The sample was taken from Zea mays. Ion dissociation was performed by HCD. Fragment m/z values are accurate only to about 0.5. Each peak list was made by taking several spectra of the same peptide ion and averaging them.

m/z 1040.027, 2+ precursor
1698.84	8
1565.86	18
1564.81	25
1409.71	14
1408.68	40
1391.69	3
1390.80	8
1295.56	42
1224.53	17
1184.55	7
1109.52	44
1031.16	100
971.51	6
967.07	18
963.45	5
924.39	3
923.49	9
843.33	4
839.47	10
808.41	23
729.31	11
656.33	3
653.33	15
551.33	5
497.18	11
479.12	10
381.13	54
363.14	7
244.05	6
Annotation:
m/z 381.13: y3+
m/z 808.41: y7+
m/z 923.49: y8+
m/z 1109.52: y10+
m/z 1224.53: y11+
m/z 1295.56: y12+
m/z 1408.68: y13+
m/z 1564.81: y15+
m/z 839.47: y16++
m/z 1698.84: b17+
m/z 363.14: y3-H2O+
m/z 1390.80: y13-H2O+
m/z 497.18: b5-H2O+
m/z 653.33: b7-H2O+
m/z 1031.16: prec-H2O++
m/z 924.39: y8+ isotope
m/z 1409.71: y13+ isotope
m/z 1565.86: y15+ isotope
Best hit: EGQSIGVIADGEDKNGKPHK
Confidence: almost certain
PTMs: none
Molecular formula: C87H143N27O32
Calculated mass: 2078.0392 Da
Matched intensity: 85%
Backbone bonds with an ion: 9 of 19
Order not shown by the fragments: E1-S4, G6-V7, G11-E12, K14-K17, P18-K20